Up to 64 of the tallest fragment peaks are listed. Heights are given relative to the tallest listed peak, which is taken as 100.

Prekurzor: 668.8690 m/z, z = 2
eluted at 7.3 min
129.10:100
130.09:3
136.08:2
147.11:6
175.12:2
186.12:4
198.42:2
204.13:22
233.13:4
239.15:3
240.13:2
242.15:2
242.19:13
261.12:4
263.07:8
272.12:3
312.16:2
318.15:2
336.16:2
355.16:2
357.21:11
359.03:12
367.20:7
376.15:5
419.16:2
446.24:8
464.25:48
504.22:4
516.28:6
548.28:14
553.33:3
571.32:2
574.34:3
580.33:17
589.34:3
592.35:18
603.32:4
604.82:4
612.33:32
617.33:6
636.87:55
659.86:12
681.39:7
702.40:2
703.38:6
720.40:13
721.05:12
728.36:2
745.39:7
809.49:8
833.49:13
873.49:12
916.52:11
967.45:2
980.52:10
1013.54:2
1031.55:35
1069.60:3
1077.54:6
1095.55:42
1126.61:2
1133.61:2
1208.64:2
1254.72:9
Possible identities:
#1 IKDM(ox)LQKPYGK, secure, 99%
Mods: oxidation on M4
Error: +1.0 ppm
Explained intensity: 87%
Bonds covered: 10 of 10
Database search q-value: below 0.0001
Protein: Hemerythrin-like domain-containing protein (SMACR_12124, A0A8S8ZZ56)
Residues: 140-150
Species: Sordaria macrospora
Stretches of unproven order: none
Annotated peaks: y1-H2O 129.10 | p-CH4SO²⁺ 636.87 | y4 464.25 | y9 1095.55 | y9-CH4SO 1031.55 | y10²⁺ 612.33 | y2 204.13 | y5 592.35 | y10-CH4SO²⁺ 580.33 | y9²⁺ 548.28 | y7 833.49 | b2 242.19 | y6 720.40 | p-H2O²⁺ 659.86 | b7 873.49 | y8-CH4SO 916.52 | b3 357.21 | y8 980.52 | b7-CH4SO 809.49 | int(DM(ox)) 263.07 | y4-H2O 446.24 | y3 367.20 | b6 745.39 | b6-CH4SO 681.39 | y9-CH4SO²⁺ 516.28 | y9-H2O 1077.54 | y6-NH3 703.38 | y1 147.11 | b5 617.33 | int(DM(ox)L) 376.15 | y2-H2O 186.12 | y10-H2O²⁺ 603.32 | int(M(ox)L) 261.12 | b9-CH4SO 1069.60 | y1-NH3 130.09 | a5 589.34 | int(PYG) 318.15 | int(LQ) 242.15 | Y immonium 136.08

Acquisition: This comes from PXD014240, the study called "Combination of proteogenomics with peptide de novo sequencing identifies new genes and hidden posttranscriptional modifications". Taxonomy: Sordaria macrospora. Conditions of this sample: strain: R19027 (wild type); genotype: wild type; genome: PRJNA391581; material: mycelium; time: 7 days; medium: BMM liquid medium; method: trypsin digestion, pH 8. The digestion used trypsin.